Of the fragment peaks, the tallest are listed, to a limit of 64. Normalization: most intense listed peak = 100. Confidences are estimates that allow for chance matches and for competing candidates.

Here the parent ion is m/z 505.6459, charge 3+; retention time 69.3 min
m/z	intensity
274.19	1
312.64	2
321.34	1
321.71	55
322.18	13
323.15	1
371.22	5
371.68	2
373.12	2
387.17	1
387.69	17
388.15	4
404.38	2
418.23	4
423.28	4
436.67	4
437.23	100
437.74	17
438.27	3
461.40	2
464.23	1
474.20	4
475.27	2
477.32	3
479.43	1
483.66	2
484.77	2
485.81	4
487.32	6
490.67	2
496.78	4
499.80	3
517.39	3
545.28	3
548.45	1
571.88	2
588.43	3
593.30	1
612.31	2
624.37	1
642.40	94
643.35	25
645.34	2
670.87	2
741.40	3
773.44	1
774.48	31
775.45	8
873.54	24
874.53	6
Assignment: (tmtpro)-IVAGEVPATVVR (very strong, 99%)
PTMs: a TMTpro tag on the N-terminus | Formula: C62[13C]7H120N16[15N]2O19 | Precursor error: +0.4 ppm | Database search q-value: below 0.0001
Ions assigned: 437.23 [b6++] | 642.40 [y6] | 321.71 [y6++] | 774.48 [b5] | 643.35 [y6 isotope] | 873.54 [b6] | 387.69 [b5++] | 775.45 [b5 isotope] | 874.53 [b6 isotope] | 371.22 [y7++] | 485.81 [b7++] | 418.23 [b1] | 474.20 [y4] | 741.40 [y7] | 517.39 [b2] | 588.43 [b3] | 545.28 [y5] | 475.27 [y4 isotope]

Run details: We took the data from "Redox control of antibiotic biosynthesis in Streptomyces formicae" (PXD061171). The sample originates from Streptomyces formicae. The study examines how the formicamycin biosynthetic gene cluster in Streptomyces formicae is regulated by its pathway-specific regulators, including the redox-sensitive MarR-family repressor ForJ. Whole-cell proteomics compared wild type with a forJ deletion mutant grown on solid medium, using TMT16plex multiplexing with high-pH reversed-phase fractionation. The sample: material: whole-cell biomass; medium: SFM agar; time: 5 days growth. Digestion of the proteins employed trypsin. Recorded with CID fragmentation (instrument: Orbitrap Eclipse). Fragment tolerance: 0.5 m/z.